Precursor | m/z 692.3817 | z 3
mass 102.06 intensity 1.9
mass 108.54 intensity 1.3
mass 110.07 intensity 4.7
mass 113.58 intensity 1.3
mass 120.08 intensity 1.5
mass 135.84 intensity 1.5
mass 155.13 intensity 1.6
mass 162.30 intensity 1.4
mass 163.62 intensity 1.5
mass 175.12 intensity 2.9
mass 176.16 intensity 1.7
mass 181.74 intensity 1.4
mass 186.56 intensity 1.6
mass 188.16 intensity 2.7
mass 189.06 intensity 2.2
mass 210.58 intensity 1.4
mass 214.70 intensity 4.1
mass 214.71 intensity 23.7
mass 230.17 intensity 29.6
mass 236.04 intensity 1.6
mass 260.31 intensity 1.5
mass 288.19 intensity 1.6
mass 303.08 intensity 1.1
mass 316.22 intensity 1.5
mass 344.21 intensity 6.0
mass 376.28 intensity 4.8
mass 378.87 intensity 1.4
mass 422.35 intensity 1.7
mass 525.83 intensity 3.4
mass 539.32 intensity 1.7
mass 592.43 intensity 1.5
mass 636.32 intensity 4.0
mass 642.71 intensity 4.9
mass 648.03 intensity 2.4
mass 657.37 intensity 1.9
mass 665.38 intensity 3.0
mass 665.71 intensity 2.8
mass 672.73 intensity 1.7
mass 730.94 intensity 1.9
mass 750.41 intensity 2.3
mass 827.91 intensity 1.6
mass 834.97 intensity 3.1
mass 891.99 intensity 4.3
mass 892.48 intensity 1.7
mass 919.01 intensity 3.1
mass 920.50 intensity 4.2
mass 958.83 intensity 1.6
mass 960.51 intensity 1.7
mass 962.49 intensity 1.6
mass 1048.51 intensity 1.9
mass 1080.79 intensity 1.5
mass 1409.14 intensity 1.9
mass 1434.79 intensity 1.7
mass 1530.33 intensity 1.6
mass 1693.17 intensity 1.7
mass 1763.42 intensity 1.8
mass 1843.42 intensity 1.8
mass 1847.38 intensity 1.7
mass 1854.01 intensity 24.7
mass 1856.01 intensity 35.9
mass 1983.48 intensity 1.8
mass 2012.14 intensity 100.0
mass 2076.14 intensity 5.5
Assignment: [TMT6plex]-NYELM[Oxidation]ESEK[TMT6plex]TK[TMT6plex]
Confidence: 90%
Lower-ranked matches: nothing close
Elemental formula: C82[13C]12H154N17[15N]3O29S | Calculated monoisotopic mass: 2074.1225 Da | Precursor mass error: +0.4 ppm | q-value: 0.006 | Species: Homo sapiens | Measured neutral mass: 2074.123 Da
Peaks accounted for: E immonium (102.06), cleaved tag (230.17), a(1) (316.22), b(1) (344.21), y(1) (376.28), y(5)²⁺ (525.83), b(3) (636.32)

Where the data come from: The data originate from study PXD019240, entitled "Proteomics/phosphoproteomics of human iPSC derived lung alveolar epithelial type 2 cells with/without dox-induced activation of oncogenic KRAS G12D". The sample material stems from Homo sapiens. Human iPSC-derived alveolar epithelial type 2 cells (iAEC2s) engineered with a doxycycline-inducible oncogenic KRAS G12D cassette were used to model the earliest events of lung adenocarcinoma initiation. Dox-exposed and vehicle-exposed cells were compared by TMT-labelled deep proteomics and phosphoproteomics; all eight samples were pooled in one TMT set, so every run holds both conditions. Experimental condition: strain: iPSC line with NKX2-1 GFP and SFTPC tdTomato reporters; material: iPSC-derived alveolar epithelial type 2 cells; genotype: doxycycline-inducible KRAS G12D in AAVS1; extract: whole proteome; tmt mix: doxycycline vs vehicle. The digestion used trypsin. Acquisition instrument: Q Exactive HF-X. Peaks come from MaxQuant's processed lists, in which most multiply charged fragments are given as 1+.